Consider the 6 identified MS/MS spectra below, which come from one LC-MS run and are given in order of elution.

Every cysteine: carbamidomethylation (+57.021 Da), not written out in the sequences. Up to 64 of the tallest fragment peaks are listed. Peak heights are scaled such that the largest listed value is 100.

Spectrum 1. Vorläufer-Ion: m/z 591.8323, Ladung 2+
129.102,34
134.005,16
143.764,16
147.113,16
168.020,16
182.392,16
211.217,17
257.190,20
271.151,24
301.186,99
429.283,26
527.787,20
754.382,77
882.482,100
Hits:
* NRPGTLDKPGK - probable
PTMs: none; Mass error: -1.4 ppm; Protein: Sickle tail protein homolog (KIAA1217, Q5T5P2); Position in protein: 1756-1766; Precursor neutral mass: 1181.650 Da
Peaks accounted for: [(129.10, "y1-H2O+"), (147.11, "y1+"), (271.15, "b2+"), (301.19, "y3+"), (429.28, "y4+"), (754.38, "b7+"), (882.48, "b8+")]

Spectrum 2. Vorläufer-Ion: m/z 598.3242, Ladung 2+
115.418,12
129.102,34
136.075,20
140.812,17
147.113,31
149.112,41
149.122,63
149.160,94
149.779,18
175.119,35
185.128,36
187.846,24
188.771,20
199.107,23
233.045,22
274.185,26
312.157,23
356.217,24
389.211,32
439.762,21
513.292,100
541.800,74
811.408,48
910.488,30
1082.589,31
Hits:
* IATVLQHEER - probable
PTMs: none; Mass error: -1.5 ppm; Protein: GATOR1 complex protein NPRL3 (NPRL3, Q12980); Position in protein: 149-158; Precursor neutral mass: 1194.634 Da
Peaks accounted for: [(175.12, "y1+"), (185.13, "b2+"), (811.41, "y6+"), (910.49, "y7+")]

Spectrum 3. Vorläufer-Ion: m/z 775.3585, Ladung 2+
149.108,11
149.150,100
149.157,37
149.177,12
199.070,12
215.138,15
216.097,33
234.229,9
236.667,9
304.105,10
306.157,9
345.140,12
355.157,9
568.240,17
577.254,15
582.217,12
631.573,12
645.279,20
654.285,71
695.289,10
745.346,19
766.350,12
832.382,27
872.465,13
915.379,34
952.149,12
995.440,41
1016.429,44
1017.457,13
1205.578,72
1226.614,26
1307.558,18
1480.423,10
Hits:
* SQEPIYSEEASGPR - probable
PTMs: none; Mass error: -2.0 ppm; Protein: KICSTOR complex protein SZT2 (SZT2, Q5T011); Position in protein: 2122-2135; Precursor neutral mass: 1548.702 Da
Peaks accounted for: [(199.07, "b2-NH3+"), (216.10, "b2+"), (345.14, "b3+"), (745.35, "y7+"), (766.35, "p-H2O++"), (832.38, "y8+"), (995.44, "y9+"), (1205.58, "y11+")]

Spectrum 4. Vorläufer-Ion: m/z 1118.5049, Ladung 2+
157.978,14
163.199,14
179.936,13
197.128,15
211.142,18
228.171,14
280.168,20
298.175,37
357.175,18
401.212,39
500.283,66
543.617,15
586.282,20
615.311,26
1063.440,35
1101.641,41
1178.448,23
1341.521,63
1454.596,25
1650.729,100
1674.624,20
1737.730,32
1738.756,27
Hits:
* SGGSPLSPVIYDSDMDDVPER - probable
PTMs: none; Mass error: -2.2 ppm; Protein: Seizure 6-like protein 2 (SEZ6L2, Q6UXD5); Position in protein: 408-428; Precursor neutral mass: 2234.995 Da
Peaks accounted for: [(197.13, "internal PV"), (211.14, "internal PL"), (298.18, "internal SPL"), (401.21, "y3+"), (500.28, "y4+"), (586.28, "b7+"), (615.31, "y5+"), (1063.44, "y9+"), (1178.45, "y10+"), (1341.52, "y11+"), (1454.60, "y12+"), (1650.73, "y14+"), (1737.73, "y15+")]

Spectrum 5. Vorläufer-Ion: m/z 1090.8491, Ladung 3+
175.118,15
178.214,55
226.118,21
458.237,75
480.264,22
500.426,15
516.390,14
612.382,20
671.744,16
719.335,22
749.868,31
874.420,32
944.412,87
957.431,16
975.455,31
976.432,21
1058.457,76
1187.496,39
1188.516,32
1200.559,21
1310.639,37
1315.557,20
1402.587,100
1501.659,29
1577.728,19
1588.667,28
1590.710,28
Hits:
* GFGGAGELGQTPQVQAALSVSQENPEMEGPER - probable
PTMs: none; Mass error: -0.1 ppm; Protein: Golgi membrane protein 1 (GOLM1, Q8NBJ4); Position in protein: 289-320; Precursor neutral mass: 3269.525 Da
Peaks accounted for: [(175.12, "y1+"), (226.12, "internal PQ"), (458.24, "y4+"), (944.41, "y8+"), (957.43, "b11-H2O+"), (975.46, "b11+"), (1058.46, "y9+"), (1187.50, "y10+"), (1200.56, "b13+"), (1315.56, "y11+"), (1402.59, "y12+"), (1501.66, "y13+")]

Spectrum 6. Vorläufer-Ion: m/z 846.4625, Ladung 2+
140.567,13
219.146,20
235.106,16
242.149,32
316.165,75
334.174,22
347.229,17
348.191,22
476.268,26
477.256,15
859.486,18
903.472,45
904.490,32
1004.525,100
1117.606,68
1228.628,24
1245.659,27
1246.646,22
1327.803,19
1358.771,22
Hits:
* VSFLQITGGALEESLK - probable
PTMs: none; Mass error: -2.2 ppm; Protein: Transmembrane protein 135 (TMEM135, Q86UB9); Position in protein: 25-40; Precursor neutral mass: 1690.910 Da
Peaks accounted for: [(235.11, "internal SF"), (242.15, "internal LQ"), (316.17, "b3-H2O+"), (334.17, "b3+"), (347.23, "y3+"), (348.19, "internal SFL"), (476.27, "y4+"), (903.47, "y9+"), (1004.53, "y10+"), (1117.61, "y11+"), (1228.63, "y12-NH3+"), (1245.66, "y12+")]

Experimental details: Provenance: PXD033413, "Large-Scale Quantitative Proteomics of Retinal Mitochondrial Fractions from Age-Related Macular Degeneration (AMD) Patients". The biological material was derived from Homo sapiens. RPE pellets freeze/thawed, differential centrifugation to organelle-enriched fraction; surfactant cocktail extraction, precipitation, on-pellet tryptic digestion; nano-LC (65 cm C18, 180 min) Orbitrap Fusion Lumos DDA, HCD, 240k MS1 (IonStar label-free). Digestion of the proteins employed trypsin. Instrument: Orbitrap Fusion Lumos.